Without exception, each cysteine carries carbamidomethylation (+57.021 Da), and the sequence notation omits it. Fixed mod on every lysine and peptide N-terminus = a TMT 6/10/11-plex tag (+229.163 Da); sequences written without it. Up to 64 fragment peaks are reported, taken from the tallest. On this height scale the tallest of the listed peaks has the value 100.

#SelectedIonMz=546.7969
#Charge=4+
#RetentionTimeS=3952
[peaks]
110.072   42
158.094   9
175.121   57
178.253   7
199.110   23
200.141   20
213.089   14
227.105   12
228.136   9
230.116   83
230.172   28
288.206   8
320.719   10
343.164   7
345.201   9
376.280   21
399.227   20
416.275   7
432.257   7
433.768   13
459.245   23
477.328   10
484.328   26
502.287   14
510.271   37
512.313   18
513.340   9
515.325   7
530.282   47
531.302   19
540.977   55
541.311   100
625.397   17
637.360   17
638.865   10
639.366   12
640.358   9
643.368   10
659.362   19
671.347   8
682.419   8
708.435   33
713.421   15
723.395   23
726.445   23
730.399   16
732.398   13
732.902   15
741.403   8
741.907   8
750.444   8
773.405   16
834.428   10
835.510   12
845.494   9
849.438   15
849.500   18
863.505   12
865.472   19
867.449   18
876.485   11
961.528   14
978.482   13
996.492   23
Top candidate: SVDQALAEQHYAEHK
Estimated confidence: strong
Modifications: only the fixed ones | Calculated mass: 2183.1377 Da | Precursor mass error: +9.5 ppm | Matched intensity: 16% | Cleavages seen: 9 of 14 | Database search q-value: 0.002 | Organism: Desulfitobacterium hafniense | Cleavage: one end was not made by the enzyme | Order taken from the database: S1-V2, A7-H10, A12-E13
Interpreted peaks: 110.072: imm(H), 230.172: whole tag, 376.280: y1, 416.275: b2, 513.340: y2, 531.302: b3, 659.362: b4, 671.347: y9++, 713.421: y4, 730.399: b5, 876.485: y5

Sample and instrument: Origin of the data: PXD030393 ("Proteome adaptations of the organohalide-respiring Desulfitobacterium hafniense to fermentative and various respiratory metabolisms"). Derived from Desulfitobacterium hafniense DCB-2. Sample conditions: strain: DCB-2; material: cells; extract: OFF-Gel peptide fraction; fraction: 05. The digest was prepared with trypsin. Run on Orbitrap Fusion Lumos, fragmented with HCD.